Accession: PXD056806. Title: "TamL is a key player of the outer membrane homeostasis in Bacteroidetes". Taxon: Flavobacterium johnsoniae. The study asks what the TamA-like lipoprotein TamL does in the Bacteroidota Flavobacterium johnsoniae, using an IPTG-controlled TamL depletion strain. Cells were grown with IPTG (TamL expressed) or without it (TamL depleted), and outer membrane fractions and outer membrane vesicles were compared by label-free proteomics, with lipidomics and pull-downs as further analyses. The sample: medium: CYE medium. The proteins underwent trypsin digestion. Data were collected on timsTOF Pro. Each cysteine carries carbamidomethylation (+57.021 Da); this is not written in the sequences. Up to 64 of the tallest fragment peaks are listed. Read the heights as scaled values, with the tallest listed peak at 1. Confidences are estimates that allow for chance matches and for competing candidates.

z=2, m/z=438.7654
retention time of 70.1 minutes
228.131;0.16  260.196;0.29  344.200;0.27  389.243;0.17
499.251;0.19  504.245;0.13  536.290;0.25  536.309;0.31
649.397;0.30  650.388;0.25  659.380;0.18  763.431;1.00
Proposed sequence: INIFEIK, probability 0.80; or LNIFEIK, probability 0.15
Fragment matches, taking the likeliest candidate: 228.131 = b2; 260.196 = y2; 389.243 = y3; 504.245 = int. NIFE; 536.309 = y4; 649.397 = y5; 763.431 = y6